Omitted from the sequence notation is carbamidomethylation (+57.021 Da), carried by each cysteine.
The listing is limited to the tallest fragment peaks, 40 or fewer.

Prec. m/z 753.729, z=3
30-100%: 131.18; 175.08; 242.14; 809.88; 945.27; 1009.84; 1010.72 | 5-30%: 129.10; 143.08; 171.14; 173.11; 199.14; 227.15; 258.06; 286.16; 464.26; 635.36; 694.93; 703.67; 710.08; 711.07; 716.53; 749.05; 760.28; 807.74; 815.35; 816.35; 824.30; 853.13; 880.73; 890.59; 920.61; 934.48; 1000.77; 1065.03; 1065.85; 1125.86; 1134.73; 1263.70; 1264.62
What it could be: {"LQEEIQLK[+14.0157]EEAENNLAAFR": "80%", "none of these": "20%"}
Precursor neutral mass: 2258.165 Da
Peak identities:
y1	175.08
b2	242.14
y4	464.26
y12^2	703.67
y13^2	760.28
y14^2	824.30
y15^2	880.73
y8	934.48
y16^2	945.27
y17^2	1009.84
y18-NH3^2 or y18-H2O^2	1065.03
y11	1263.70
y11+i	1264.62

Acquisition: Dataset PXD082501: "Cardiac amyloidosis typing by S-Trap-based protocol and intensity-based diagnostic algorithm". Origin (species): Homo sapiens. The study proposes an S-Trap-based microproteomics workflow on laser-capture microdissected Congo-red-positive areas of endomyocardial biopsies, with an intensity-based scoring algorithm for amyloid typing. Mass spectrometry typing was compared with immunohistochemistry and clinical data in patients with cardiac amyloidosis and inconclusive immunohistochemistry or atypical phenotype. The sample: material: endomyocardial biopsy, amyloid-rich microdissected area; clinical group: cardiac amyloidosis; extract: S-Trap tryptic digest. Peptides were generated by digestion with trypsin. Mass spectrometer Orbitrap Fusion, fragmentation HCD. The fragment scans are low resolution (about ±0.5 m/z).